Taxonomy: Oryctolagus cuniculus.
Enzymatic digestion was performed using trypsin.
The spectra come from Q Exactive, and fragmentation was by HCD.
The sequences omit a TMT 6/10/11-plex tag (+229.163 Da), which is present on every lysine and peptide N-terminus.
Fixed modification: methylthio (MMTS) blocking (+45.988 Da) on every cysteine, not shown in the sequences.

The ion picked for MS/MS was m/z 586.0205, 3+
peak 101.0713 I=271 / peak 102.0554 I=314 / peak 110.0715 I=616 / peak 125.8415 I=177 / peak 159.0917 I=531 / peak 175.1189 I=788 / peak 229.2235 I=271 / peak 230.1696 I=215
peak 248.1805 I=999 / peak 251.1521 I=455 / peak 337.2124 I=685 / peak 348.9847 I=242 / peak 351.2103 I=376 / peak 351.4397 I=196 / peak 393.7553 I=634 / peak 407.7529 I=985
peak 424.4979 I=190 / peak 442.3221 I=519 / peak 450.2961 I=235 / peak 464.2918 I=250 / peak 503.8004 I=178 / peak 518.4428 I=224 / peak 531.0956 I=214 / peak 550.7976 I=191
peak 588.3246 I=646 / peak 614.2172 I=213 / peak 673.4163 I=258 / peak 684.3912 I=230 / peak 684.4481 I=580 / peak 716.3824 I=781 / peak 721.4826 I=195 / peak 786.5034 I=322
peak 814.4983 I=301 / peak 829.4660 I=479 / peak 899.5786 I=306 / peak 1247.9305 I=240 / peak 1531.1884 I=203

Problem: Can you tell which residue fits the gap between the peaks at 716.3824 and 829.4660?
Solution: Gap of 113.0836 observed, consistent with residue mass 113.0841 for leucine or isoleucine (L/I).

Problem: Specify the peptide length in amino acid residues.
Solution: 12 residues long.

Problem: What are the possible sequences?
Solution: RDSLLIIQWNIR - 99%

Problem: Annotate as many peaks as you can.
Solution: 101.0713 is Q immonium | 159.0917 is W immonium | 175.1189 is y(1) | 230.1696 is tag ion | 251.1521 is b(2)^2 | 351.2103 is b(4)^2 | 407.7529 is b(5)^2 | 464.2918 is b(6)^2 | 588.3246 is b(3) | 684.3912 is b(4)-NH3 | 716.3824 is y(5) | 786.5034 is a(5) | 814.4983 is b(5) | 829.4660 is y(6)

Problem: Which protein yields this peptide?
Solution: Myosin-7 (MYH7, P04461), residues 372 to 383; the same sequence is also encoded elsewhere (other genes: 1).

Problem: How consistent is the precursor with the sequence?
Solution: The m/z calculates to 586.0192, so the error is +2.2 ppm.

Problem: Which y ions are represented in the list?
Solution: y1, y5 and y6.

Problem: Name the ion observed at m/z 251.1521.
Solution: Peak m/z 251.1521 -> b(2)^2: the first 2 residues (RD), charge 2+.